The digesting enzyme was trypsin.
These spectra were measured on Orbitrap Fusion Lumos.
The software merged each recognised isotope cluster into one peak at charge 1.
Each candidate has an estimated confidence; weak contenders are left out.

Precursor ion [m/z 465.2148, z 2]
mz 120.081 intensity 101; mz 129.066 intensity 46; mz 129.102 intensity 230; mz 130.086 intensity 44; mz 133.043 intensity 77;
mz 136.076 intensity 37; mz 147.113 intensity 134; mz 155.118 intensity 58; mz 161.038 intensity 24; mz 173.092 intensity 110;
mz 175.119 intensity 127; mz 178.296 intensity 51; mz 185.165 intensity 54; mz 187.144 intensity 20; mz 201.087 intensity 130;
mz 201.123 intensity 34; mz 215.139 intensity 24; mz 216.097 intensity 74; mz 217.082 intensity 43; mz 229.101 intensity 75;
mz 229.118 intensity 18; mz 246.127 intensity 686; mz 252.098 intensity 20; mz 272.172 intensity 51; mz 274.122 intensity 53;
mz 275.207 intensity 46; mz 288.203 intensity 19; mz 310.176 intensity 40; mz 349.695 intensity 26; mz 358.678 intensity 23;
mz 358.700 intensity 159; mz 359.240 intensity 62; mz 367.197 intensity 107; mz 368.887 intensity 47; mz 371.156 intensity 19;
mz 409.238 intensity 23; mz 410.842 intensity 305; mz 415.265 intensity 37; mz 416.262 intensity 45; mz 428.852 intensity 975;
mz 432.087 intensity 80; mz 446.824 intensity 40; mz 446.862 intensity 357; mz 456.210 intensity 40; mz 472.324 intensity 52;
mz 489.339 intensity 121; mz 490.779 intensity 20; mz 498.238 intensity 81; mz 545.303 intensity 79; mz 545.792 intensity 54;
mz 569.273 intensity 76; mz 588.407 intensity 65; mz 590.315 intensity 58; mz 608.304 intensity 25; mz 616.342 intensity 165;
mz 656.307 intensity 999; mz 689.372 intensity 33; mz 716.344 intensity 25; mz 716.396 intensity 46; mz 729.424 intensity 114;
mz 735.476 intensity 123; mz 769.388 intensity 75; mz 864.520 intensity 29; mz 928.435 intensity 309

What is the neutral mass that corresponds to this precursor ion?
With 1.00728 as the proton mass, (m/z − 1.00728) × 2 = 928.415 Da.

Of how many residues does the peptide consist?
Peptide length = 8 residues.

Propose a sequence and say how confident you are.
C[+57.0215]ISAMGYK
How sure: very strong

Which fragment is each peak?
129.102 y1-H2O, 130.086 y1-NH3, 133.043 a1, 136.076 Y immonium, 147.113 y1, 246.127 a2, 274.122 b2, 310.176 y2, 367.197 y3, 456.210 prec-H2O²⁺, 498.238 y4, 569.273 y5, 656.307 y6, 769.388 y7

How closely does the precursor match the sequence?
The computed m/z is 465.2146; the error is therefore +0.4 ppm.

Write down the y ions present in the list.
y1, y2, y3, y4, y5, y6 and y7.

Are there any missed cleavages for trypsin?
No, none.

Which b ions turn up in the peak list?
b2.